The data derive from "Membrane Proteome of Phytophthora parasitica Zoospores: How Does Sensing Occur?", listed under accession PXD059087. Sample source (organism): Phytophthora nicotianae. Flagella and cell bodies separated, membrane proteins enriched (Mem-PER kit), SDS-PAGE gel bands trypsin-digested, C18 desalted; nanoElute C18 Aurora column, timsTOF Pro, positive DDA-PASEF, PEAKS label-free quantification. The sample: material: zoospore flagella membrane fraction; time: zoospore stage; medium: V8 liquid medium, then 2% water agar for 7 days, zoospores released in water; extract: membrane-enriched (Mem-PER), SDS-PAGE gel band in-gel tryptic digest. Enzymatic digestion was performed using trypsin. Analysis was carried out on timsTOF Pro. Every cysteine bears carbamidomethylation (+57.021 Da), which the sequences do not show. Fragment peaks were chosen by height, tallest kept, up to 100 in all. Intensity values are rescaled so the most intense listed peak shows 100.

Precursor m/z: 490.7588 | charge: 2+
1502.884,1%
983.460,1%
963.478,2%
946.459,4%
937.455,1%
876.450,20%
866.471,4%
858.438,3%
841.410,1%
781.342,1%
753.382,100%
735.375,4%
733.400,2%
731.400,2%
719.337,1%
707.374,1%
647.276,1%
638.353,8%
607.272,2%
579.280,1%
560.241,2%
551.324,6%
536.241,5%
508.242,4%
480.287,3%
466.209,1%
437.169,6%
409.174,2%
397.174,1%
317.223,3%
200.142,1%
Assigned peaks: y3 +VAK at 317.22, y4 +Y at 480.29, y5 +A at 551.32, y6 +S at 638.35, y7 +N[Deamidated] at 753.38, y8 +I at 866.47, y7-H2O at 735.38, b6-NH3 at 647.28, a2 at 200.14, internal-N[Deamidated]SAY at 437.17
Putative IDs:
1. NIN[Deamidated]SAYVAK [99%]
Elemental formula: C43H69N11O15 | Calculated mass: 979.4975 Da | Mass error: +5.7 ppm | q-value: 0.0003 | Neutral mass: 979.503 Da | Residues the ladder does not order: V7-K9